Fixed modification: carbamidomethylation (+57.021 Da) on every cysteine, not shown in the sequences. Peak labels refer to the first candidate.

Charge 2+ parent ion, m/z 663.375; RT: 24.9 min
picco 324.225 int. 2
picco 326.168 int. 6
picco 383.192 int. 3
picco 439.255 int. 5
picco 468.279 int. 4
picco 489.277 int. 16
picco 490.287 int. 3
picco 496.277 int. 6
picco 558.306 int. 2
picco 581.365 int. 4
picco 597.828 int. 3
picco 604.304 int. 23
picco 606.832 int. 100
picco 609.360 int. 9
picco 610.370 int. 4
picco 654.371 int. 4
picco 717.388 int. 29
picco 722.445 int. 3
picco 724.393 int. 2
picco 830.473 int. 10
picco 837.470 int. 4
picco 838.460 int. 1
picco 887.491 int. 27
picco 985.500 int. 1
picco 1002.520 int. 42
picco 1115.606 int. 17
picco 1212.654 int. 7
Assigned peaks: y4 489.277 | y5 +D 604.304 | y6 +I 717.388 | y7 +L 830.473 | y8 +G 887.491 | y9 +D 1002.520 | y10 +I 1115.606 | y10++ 558.306 | y11 +P 1212.654 | y11++ 606.832 | b3 +IPI 324.225 | b4 +D 439.255 | b5 +G 496.277 | b6 +L 609.360 | b7 +I 722.445 | b8 +D 837.470 | y9-NH3 985.500 | y11-H2O++ 597.828 | a5 468.279 | a6 581.365 | precursor-H2O++ 654.371 | internal-PID 326.168 | internal-PIDG 383.192
Proposed peptide: IPIDGLIDSLNR
Conf.: 0.99
Next best: -
Chemical formula: C58H100N16O19; Calculated monoisotopic mass: 1324.7351 Da; Matched intensity: 97%; Backbone bonds with an ion: 8 of 11; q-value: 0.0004; From protein: Msb2 protein (DAPK24_014000, A0AAV5R0S8); Protein's organism: Pichia kluyveri

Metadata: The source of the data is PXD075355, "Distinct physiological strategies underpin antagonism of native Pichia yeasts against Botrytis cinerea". The study's record names Pichia kudriavzevii and Pichia kluyveri. Sample conditions: material: cells from culture; treatment: mono-culture. Digested with trypsin. Instrument | timsTOF Pro.